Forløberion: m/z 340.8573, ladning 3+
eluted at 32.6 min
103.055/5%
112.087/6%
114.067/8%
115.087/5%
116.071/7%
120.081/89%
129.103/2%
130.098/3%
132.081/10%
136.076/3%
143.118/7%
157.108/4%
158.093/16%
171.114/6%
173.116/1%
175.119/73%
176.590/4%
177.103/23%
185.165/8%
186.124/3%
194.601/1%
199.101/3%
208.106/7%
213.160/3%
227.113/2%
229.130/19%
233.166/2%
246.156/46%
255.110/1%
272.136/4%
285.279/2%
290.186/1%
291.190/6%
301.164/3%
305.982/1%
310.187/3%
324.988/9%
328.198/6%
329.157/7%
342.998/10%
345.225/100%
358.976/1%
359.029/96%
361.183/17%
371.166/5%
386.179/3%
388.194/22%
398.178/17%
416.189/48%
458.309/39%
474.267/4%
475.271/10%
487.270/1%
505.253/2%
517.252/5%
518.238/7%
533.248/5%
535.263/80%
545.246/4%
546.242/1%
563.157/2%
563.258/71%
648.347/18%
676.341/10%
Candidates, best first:
- RDGSFLVAR, almost certain
Mods: none | Chemical formula: C44H73N15O13 | Calculated mass: 1019.5512 Da | Precursor error: -1.1 ppm | Explained intensity: 72% | Bonds covered: 7 of 8 | Residues the ladder does not order: R1-D2
Ion assignments:
- 175.12: y1
- 246.16: y2
- 345.23: y3
- 173.12: y3++
- 458.31: y4
- 272.14: b2
- 329.16: b3
- 416.19: b4
- 563.26: b5
- 676.34: b6
- 157.11: y1-H2O
- 158.09: y1-NH3
- 229.13: y2-NH3
- 328.20: y3-NH3
- 255.11: b2-NH3
- 398.18: b4-H2O
- 545.25: b5-H2O
- 301.16: a3
- 388.19: a4
- 535.26: a5
- 648.35: a6
- 143.12: VA-CO internal
- 171.11: VA internal
- 185.17: LV-CO internal
- 213.16: LV internal
- 112.09: imm R-NH3
- 120.08: imm F

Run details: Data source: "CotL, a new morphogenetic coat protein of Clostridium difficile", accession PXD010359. Species sampled: Clostridioides difficile 630. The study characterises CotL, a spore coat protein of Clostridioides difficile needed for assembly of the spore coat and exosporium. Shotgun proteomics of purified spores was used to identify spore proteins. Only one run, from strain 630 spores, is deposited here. The sample: strain: 630; material: spores; extract: total spore proteins, urea 8 M. Digested with trypsin. For these measurements the instrument was Q Exactive HF and fragmentation was done by HCD.